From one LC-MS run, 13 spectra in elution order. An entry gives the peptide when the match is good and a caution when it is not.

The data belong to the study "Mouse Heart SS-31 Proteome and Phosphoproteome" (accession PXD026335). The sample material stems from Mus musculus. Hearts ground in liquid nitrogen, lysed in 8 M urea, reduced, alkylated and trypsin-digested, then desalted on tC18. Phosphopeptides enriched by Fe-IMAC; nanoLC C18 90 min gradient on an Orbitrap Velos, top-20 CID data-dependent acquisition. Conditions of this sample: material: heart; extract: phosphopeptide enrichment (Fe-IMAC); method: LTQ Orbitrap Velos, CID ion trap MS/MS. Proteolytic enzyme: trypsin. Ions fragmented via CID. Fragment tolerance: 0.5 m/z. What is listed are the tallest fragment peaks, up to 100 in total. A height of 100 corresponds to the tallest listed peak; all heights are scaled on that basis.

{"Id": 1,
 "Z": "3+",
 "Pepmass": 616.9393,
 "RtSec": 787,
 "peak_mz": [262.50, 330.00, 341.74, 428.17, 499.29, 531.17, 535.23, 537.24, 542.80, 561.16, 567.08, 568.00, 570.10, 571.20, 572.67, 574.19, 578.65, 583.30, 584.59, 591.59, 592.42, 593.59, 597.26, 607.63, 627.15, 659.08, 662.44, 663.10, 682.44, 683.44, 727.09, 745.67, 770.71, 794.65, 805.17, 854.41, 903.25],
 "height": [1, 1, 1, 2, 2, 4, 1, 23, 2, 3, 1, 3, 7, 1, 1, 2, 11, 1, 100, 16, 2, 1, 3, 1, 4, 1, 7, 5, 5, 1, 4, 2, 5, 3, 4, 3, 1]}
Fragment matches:
- 584.59: prec-H3PO4^3+
- 537.24: y15-H3PO4^3+
- 591.59: y10^2+
- 570.10: b7-H3PO4
- 662.44: y12^2+
- 770.71: y14^2+
- 682.44: y6
- 805.17: y15-H3PO4^2+
- 727.09: y13^2+
- 627.15: y11^2+
- 794.65: b15^2+
- 597.26: b6
- 745.67: b15-H3PO4^2+
- 571.20: b7-H3PO4 isotope
- 683.44: y6 isotope
Leading candidate: AAS[Phospho]SEAAPHHQPPPESR
Match probability: 0.70
Alternative assignments: AASS[Phospho]EAAPHHQPPPESR, 0.25
Same sequence; the site is what is uncertain.

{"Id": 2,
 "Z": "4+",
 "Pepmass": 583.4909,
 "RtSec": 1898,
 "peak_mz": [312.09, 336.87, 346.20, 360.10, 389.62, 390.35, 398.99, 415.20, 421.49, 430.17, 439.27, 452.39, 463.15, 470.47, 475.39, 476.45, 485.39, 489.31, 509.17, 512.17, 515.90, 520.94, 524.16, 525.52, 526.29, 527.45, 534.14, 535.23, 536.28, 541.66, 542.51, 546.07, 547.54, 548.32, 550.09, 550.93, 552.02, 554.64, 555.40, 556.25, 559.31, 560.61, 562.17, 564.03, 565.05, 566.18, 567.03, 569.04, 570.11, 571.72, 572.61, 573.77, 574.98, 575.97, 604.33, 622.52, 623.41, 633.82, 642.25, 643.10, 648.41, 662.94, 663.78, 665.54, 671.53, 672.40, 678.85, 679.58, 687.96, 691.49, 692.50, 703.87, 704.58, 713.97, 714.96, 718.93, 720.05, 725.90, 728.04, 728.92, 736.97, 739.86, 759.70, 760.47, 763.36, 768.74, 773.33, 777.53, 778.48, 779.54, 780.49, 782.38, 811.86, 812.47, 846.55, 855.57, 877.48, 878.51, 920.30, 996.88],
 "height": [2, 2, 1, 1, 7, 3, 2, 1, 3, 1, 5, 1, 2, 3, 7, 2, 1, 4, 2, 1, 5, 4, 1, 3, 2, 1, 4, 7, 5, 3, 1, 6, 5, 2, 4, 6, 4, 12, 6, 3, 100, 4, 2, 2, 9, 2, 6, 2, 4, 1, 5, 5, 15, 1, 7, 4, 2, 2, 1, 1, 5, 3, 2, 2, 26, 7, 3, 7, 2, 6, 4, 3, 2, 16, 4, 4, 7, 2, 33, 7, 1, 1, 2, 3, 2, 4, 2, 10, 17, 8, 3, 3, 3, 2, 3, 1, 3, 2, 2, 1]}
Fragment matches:
- 559.31: prec-H3PO4^4+
- 728.04: b12^2+
- 671.53: b11^2+
- 778.48: y6
- 777.53: b13^2+
- 779.54: y6 isotope
- 604.33: y4
- 475.39: y3
- 691.49: y5
- 622.52: b11-H3PO4^2+
- 877.48: y7
- 476.45: y3 isotope
- 878.51: y7 isotope
Leading candidate: [Gln->pyro-Glu]-QRS[Phospho]HSHEDEDGIVSSEYHR
Match probability: 0.50
Alternative assignments: [Gln->pyro-Glu]-QRSHS[Phospho]HEDEDGIVSSEYHR, 0.50
Same sequence; the site is what is uncertain.

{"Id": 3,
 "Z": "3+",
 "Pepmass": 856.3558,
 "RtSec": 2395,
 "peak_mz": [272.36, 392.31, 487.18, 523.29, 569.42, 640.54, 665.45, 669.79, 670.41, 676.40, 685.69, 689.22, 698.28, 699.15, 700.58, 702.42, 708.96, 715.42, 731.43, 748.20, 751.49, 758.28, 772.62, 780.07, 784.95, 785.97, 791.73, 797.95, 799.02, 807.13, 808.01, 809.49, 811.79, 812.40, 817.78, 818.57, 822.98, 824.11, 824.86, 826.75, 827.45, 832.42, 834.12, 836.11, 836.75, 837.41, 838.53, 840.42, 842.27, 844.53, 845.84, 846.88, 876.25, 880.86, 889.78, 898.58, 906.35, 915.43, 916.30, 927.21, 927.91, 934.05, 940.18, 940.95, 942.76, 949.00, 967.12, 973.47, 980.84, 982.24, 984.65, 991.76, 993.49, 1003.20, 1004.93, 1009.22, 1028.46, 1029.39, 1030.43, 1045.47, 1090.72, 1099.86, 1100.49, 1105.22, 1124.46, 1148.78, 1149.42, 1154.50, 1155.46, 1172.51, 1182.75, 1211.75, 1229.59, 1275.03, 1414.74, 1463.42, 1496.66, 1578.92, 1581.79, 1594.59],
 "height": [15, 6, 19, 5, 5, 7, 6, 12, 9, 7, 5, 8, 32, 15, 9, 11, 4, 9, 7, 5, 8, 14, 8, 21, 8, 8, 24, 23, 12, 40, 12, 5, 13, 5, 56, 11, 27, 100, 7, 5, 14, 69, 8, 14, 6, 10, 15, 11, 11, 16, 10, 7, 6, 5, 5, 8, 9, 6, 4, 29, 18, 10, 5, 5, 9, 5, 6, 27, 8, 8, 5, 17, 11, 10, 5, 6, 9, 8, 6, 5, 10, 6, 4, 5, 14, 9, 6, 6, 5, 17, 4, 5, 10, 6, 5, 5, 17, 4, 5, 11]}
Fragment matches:
- 824.11: prec-H3PO4^3+
- 817.78: y14-H2O^2+ or y14-NH3^2+
- 698.28: y12^2+
- 927.21: y17^2+
- 973.47: y8
- 1496.66: b16-H3PO4
- 1172.51: b12
- 991.76: y18^2+
- 272.36: y2 or b3
- 669.79: y11^2+
- 993.49: b20-H3PO4^2+
- 1594.59: b16
- 837.41: b17-H2O^2+
- 1229.59: b13
- 715.42: b7
- 1148.78: y21^2+ or b22^2+
- 898.58: y16^2+ or b10-H2O
- 772.62: b8
- 665.45: y5
- 1105.22: y20^2+
- 812.40: b9-NH3
- 569.42: b6-NH3
Leading candidate: VDGSNLEGGSQQGPS[Phospho]TPPNT[Phospho]PDPR
Match probability: 0.65
Alternative assignments: VDGSNLEGGSQQGPST[Phospho]PPNT[Phospho]PDPR, 0.25
Same sequence; the site is what is uncertain.

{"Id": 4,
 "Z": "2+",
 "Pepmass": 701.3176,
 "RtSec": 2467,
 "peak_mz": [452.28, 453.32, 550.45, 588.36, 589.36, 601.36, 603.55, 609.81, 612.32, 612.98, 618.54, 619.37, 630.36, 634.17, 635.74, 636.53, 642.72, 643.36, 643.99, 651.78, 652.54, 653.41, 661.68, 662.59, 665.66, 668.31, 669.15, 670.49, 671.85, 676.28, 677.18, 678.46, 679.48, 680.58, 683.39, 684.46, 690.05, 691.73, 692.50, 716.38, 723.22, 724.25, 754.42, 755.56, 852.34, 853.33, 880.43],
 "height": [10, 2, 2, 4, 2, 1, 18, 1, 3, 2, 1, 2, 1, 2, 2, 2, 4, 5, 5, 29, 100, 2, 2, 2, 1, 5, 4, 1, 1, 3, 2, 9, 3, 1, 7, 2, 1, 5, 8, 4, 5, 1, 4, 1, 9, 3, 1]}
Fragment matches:
- 652.54: prec-H3PO4^2+
- 452.28: b4-H3PO4
- 852.34: y7
- 692.50: prec-H2O^2+
- 588.36: y5
- 716.38: b6-H3PO4
- 754.42: y7-H3PO4
- 853.33: y7 isotope
- 453.32: b4-H3PO4 isotope
- 589.36: y5 isotope
- 755.56: y7-H3PO4 isotope
Leading candidate: LRLS[Phospho]PS[Phospho]PTSQR
Match probability: 0.50
Alternative assignments: LRLS[Phospho]PSPTS[Phospho]QR, 0.30; LRLS[Phospho]PSPT[Phospho]SQR, 0.10
Same sequence; the site is what is uncertain.

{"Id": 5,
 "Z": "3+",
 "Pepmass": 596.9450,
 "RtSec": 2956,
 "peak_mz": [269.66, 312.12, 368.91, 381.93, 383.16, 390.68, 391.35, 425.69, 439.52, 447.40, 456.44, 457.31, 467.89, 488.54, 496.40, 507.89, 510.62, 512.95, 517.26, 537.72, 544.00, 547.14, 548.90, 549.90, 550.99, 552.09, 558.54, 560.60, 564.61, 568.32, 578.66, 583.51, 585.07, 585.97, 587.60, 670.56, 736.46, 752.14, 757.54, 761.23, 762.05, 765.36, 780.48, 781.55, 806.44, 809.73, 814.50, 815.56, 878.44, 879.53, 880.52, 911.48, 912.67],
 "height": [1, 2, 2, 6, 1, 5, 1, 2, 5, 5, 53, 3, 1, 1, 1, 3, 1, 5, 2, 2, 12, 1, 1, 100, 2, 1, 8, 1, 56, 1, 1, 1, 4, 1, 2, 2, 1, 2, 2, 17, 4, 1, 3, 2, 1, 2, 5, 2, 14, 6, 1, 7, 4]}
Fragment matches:
- 564.61: prec-H3PO4^3+
- 456.44: y9^2+
- 761.23: y15^2+
- 878.44: b8
- 911.48: y9
- 879.53: b8 isotope
- 439.52: b9-H3PO4^2+
- 447.40: y9-H2O^2+
- 390.68: b8-H3PO4^2+
- 814.50: y8
- 512.95: y10^2+
- 912.67: y9 isotope
- 780.48: b8-H3PO4
- 670.56: y6
- 815.56: y8 isotope
- 781.55: b8-H3PO4 isotope
Leading candidate: TS[Phospho]PGRADLPGSSSTFTK
Match probability: 0.85
Alternative assignments: T[Phospho]SPGRADLPGSSSTFTK, 0.15
Same sequence; the site is what is uncertain.
Chemical formula: C72H118N21O30P; Calculated monoisotopic mass: 1787.8091 Da

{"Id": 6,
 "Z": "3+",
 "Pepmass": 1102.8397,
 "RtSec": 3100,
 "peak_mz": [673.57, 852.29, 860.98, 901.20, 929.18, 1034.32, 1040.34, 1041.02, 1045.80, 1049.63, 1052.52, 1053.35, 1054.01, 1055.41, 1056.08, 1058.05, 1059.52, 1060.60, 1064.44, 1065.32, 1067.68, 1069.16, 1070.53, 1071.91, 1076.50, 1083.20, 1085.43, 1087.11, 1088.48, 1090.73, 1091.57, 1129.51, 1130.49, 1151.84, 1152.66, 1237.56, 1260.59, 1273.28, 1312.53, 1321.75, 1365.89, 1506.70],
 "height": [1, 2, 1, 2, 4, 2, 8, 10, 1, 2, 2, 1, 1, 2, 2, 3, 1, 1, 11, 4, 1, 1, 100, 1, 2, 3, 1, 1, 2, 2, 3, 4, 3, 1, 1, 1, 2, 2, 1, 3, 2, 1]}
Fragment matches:
- 1070.53: prec-H3PO4^3+
- 1040.34: y28^3+ or b20-H3PO4^2+
- 929.18: b17^2+
- 1129.51: y10
- 1321.75: y24^2+
- 1130.49: y10 isotope
- 1058.05: y19^2+
- 1091.57: b10
- 901.20: y16^2+
Leading candidate: TSTQC[Carbamidomethyl]SPLESTGTRPPRPGS[Phospho]PQAC[Carbamidomethyl]PNSSLR
Match probability: 0.85
Chemical formula: C130H217N44O51PS2; Calculated monoisotopic mass: 3305.4918 Da

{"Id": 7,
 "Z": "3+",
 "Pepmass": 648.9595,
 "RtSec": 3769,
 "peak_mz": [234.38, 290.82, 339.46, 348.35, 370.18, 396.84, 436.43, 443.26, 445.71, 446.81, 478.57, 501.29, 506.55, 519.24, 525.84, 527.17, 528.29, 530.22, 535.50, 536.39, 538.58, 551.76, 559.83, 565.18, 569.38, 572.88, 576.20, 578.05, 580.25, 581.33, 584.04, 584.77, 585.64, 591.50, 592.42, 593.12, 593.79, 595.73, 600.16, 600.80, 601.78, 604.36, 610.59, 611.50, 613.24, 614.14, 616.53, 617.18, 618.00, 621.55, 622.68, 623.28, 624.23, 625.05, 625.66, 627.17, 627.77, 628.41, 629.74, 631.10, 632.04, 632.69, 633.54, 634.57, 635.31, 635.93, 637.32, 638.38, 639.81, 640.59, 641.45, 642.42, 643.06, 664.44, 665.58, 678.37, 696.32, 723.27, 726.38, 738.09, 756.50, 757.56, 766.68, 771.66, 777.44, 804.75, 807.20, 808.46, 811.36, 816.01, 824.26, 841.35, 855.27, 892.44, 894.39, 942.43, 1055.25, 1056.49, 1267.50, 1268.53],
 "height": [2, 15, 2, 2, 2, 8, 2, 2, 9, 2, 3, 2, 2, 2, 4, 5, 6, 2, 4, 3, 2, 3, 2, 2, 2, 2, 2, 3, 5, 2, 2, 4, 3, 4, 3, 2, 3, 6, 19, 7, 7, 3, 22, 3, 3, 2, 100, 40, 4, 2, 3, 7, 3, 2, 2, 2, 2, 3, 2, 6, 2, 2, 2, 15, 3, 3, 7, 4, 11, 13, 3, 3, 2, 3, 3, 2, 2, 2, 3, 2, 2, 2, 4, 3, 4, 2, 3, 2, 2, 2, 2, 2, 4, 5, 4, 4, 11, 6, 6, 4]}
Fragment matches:
- 616.53: prec-H3PO4^3+
- 290.82: b5-H3PO4^2+
- 634.57: y9^2+
- 1055.25: y7
- 445.71: b7^2+
- 396.84: b7-H3PO4^2+
- 528.29: y7^2+
- 1267.50: y9
- 580.25: b5-H3PO4
- 892.44: y6
- 1268.53: y9 isotope
- 777.44: y5
- 581.33: b5-H3PO4 isotope
- 678.37: b5
Leading candidate: RRTPS[Phospho]PDYDLYYYR
Match probability: 0.55
Alternative assignments: RRT[Phospho]PSPDYDLYYYR, 0.40
Same sequence; the site is what is uncertain.

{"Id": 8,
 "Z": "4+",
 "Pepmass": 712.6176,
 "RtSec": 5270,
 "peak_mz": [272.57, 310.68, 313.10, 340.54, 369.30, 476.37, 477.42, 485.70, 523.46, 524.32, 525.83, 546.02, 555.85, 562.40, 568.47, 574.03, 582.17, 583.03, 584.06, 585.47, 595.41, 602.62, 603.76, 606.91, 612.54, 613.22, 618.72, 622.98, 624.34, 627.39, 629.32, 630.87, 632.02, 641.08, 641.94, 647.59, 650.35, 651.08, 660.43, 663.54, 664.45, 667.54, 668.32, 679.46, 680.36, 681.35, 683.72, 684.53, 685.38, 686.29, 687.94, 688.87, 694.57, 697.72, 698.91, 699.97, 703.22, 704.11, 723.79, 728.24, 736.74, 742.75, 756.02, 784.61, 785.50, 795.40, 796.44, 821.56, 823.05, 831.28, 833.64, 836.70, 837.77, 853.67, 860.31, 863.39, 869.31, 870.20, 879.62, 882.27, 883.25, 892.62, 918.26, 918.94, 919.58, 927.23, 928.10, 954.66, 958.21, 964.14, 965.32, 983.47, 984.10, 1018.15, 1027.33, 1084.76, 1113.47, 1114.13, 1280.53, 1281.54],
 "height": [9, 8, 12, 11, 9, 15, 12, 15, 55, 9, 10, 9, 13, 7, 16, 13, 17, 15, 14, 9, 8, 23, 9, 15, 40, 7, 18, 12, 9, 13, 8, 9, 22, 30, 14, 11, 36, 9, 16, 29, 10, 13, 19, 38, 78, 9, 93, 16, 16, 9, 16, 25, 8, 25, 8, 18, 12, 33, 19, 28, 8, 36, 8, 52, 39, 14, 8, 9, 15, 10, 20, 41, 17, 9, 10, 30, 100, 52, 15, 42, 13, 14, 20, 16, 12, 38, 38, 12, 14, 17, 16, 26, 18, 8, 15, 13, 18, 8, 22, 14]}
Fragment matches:
- 869.31: y25^3+
- 680.36: y6
- 523.46: b15^3+
- 784.61: b15^2+
- 882.27: y8
- 836.70: y24^3+ or y25-H3PO4^3+
- 927.23: b18^2+
- 742.75: b22^3+
- 641.08: y12^2+
- 728.24: b14^2+
- 983.47: b19^2+
- 602.62: b11^2+
- 1280.53: y12
- 879.62: y17^2+
- 823.05: y16^2+
- 1281.54: y12 isotope
- 795.40: y7
- 883.25: y8 isotope
- 1084.76: b21^2+
- 546.02: b10^2+
- 630.87: b12^2+
- 681.35: y6 isotope
- 796.44: y7 isotope
Leading candidate: NKPRPPSLSLLGGHLPSTLSDGPSS[Phospho]PR
Match probability: 0.75
Alternative assignments: NKPRPPSLSLLGGHLPSTLSDGPS[Phospho]SPR, 0.25
Same sequence; the site is what is uncertain.

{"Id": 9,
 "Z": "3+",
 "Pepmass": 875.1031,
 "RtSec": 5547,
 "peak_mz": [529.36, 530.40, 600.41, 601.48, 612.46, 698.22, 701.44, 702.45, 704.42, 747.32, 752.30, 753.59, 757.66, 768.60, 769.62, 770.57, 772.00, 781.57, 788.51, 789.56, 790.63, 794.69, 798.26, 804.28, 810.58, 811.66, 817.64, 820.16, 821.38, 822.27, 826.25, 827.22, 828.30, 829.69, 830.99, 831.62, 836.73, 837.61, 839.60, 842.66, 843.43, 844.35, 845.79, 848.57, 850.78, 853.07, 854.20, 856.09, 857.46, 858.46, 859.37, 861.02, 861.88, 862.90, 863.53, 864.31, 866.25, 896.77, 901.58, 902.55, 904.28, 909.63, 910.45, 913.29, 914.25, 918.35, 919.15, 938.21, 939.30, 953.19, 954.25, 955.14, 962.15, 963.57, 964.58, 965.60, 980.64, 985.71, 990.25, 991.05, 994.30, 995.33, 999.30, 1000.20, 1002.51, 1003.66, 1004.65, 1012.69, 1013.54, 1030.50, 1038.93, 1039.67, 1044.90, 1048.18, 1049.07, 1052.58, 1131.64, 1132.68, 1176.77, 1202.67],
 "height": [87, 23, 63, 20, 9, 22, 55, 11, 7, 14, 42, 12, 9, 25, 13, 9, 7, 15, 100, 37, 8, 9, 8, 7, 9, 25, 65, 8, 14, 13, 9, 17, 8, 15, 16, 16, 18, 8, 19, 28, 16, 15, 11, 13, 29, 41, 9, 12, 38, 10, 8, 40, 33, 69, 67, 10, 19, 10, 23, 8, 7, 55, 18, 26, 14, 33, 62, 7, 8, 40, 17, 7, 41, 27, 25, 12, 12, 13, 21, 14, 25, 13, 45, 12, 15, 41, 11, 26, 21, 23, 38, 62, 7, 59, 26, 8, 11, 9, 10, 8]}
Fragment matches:
- 788.51: y8
- 529.36: y5
- 600.41: y6
- 1048.18: b19^2+
- 701.44: y7
- 999.30: b19-H3PO4^2+
- 962.15: b17^2+
- 789.56: y8 isotope
- 918.35: b16^2+
- 842.66: prec-H3PO4^3+
- 963.57: b8 or b18-H3PO4^2+
- 1012.69: b18^2+
- 811.66: b14^2+
- 901.58: y9
- 530.40: y5 isotope
- 601.48: y6 isotope
- 830.99: y16^2+
- 1002.51: y10
- 702.45: y7 isotope
- 1131.64: y11
- 1202.67: y12
- 902.55: y9 isotope
Leading candidate: RPLGNFT[Phospho]PPPTYAETLSTAPVASR
Match probability: 0.65
Alternative assignments: RPLGNFTPPPT[Phospho]YAETLSTAPVASR, 0.25; RPLGNFTPPPTY[Phospho]AETLSTAPVASR, 0.10
Same sequence; the site is what is uncertain.

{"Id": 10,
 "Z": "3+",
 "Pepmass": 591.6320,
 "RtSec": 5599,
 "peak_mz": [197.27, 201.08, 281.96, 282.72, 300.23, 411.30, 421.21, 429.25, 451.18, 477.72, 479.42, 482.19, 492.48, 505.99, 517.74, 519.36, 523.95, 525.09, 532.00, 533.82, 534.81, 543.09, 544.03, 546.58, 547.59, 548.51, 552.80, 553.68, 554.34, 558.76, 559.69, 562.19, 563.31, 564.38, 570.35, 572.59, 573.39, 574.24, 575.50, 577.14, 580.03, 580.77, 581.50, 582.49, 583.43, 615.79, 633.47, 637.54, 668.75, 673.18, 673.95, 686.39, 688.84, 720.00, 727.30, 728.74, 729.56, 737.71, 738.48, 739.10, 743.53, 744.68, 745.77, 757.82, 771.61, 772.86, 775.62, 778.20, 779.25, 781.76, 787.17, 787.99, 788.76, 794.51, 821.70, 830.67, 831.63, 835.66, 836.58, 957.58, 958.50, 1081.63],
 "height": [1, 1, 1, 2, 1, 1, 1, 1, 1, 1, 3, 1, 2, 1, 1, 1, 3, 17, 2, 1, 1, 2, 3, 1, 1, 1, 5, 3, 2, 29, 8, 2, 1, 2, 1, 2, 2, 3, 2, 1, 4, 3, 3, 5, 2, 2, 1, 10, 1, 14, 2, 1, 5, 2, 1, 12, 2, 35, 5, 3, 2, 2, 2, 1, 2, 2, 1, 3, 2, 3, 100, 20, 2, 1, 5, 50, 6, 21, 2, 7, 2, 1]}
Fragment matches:
- 787.17: y14^2+
- 830.67: y15^2+
- 737.71: y13^2+
- 525.09: y14^3+
- 673.18: y12^2+
- 728.74: y13-H2O^2+ or y13-NH3^2+
- 637.54: y11^2+
- 580.77: y10^2+
- 523.95: y9^2+
- 574.24: b11-H2O^2+
- 479.42: y4
- 781.76: y15-H3PO4^2+
Leading candidate: LSVEALNS[Phospho]LTGEFKGK
Match probability: 0.80
Alternative assignments: LSVEALNSLT[Phospho]GEFKGK, 0.20
Same sequence; the site is what is uncertain.

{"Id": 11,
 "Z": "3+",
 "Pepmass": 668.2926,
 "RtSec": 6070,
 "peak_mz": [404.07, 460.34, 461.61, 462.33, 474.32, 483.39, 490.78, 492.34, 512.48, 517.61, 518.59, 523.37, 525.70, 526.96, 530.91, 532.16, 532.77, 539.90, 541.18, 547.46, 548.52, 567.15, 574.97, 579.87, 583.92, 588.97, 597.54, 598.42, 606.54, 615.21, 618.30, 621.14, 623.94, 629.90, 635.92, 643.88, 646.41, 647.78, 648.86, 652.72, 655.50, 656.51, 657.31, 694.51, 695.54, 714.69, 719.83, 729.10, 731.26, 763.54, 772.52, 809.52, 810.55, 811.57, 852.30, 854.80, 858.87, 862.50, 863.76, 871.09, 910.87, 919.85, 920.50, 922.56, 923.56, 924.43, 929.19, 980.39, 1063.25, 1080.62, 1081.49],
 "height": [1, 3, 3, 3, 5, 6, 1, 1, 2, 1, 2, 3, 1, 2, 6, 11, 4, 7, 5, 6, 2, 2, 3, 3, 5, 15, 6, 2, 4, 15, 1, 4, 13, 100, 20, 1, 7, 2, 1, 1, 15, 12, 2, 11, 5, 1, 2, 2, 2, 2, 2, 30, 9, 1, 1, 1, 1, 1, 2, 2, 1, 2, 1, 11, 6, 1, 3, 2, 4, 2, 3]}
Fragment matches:
- 809.52: y7
- 635.92: prec-H3PO4^3+
- 655.50: b12^2+
- 588.97: b11-H2O^2+
- 694.51: y6
- 532.16: b10-H2O^2+ or y10-H2O^2+
- 922.56: y8
- 810.55: y7 isotope
- 547.46: y5
- 923.56: y8 isotope
- 695.54: y6 isotope
- 606.54: b12-H3PO4^2+
- 929.19: b17^2+
- 460.34: y4
- 1081.49: b10
- 772.52: b14^2+
- 548.52: y5 isotope
Leading candidate: TSDS[Phospho]HEDAGTLDFSSLLK
Match probability: 0.50
Alternative assignments: TS[Phospho]DSHEDAGTLDFSSLLK, 0.25; T[Phospho]SDSHEDAGTLDFSSLLK, 0.20
Same sequence; the site is what is uncertain.

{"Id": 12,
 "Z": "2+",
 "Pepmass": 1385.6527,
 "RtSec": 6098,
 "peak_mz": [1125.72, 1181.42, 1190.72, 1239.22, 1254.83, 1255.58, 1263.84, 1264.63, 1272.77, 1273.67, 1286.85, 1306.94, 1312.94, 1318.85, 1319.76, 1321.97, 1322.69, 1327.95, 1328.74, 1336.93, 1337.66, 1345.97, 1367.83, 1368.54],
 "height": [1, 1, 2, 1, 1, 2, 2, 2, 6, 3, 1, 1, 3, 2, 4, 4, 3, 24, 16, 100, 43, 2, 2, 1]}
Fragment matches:
- 1336.93: prec-H3PO4^2+
- 1272.77: y22-H3PO4^2+
- 1263.84: b22-H3PO4^2+
Leading candidate: KRIEGGSS[Phospho]NVFSMFEQTQIQEFK
Match probability: 0.20
Alternative assignments: KRIEGGS[Phospho]SNVFSMFEQTQIQEFK, 0.20; KRIEGGSSNVFS[Phospho]MFEQTQIQEFK, 0.10; KRIEGGSSNVFSMFEQT[Phospho]QIQEFK, 0.05
Same sequence; the site is what is uncertain.

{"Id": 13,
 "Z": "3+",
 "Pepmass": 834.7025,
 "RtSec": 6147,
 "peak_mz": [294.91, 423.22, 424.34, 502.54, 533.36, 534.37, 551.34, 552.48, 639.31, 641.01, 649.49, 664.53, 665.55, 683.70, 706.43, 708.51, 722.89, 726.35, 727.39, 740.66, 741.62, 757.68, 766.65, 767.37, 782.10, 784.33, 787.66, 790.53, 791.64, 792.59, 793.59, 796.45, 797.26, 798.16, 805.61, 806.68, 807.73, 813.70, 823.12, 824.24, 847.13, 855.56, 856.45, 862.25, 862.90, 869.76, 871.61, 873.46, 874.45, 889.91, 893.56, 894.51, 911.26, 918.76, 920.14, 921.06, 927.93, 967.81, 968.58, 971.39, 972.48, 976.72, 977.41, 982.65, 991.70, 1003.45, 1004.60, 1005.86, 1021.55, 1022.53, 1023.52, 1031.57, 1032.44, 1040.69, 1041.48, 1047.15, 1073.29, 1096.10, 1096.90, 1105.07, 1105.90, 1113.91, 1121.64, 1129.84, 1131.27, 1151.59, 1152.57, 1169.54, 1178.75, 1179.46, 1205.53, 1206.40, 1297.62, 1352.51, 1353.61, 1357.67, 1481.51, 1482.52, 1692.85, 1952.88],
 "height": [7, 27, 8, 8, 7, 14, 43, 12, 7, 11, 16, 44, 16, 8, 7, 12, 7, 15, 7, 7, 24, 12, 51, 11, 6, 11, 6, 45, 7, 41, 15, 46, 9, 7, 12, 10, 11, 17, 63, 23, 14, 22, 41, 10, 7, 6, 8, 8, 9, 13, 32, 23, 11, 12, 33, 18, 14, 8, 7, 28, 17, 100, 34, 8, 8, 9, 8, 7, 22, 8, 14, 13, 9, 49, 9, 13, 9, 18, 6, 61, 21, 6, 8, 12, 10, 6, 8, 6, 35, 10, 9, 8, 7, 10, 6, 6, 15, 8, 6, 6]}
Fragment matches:
- 976.72: b17^2+
- 1105.07: b19^2+
- 766.65: y12^2+
- 1040.69: b18^2+
- 796.45: b14-H2O^2+
- 664.53: y5
- 551.34: y4
- 792.59: y6
- 1178.75: b20^2+
- 920.14: b16^2+
- 893.56: y7
- 971.39: b9
- 423.22: y3
- 741.62: b13^2+
- 894.51: y7 isotope
- 1021.55: y8
- 1096.10: b19-H2O^2+
- 972.48: b9 isotope
- 665.55: y5 isotope
- 649.49: y10^2+
- 793.59: y6 isotope
- 1481.51: b13
- 726.35: b8-H3PO4
- 534.37: y4-NH3
- 1031.57: b18-H2O^2+
- 889.91: y14^2+
- 805.61: b14^2+
- 552.48: y4 isotope
- 1352.51: b12
- 1205.53: b11
- 1121.64: y19-H2O^2+
- 873.46: b9-H3PO4
- 991.70: b18-H3PO4^2+
- 1206.40: b11 isotope
- 1022.53: y8 isotope
- 1482.52: b13 isotope
- 424.34: y3 isotope
- 722.89: y11^2+
- 1297.62: y10
- 727.39: b8-H3PO4 isotope
- 533.36: y4-H2O
- 1169.54: b20-H2O^2+
- 1353.61: b12 isotope
Leading candidate: IEGGS[Phospho]SNVFSM[Oxidation]FEQTQIQEFK
Match probability: 0.55
Alternative assignments: IEGGSS[Phospho]NVFSM[Oxidation]FEQTQIQEFK, 0.45
Same sequence; the site is what is uncertain.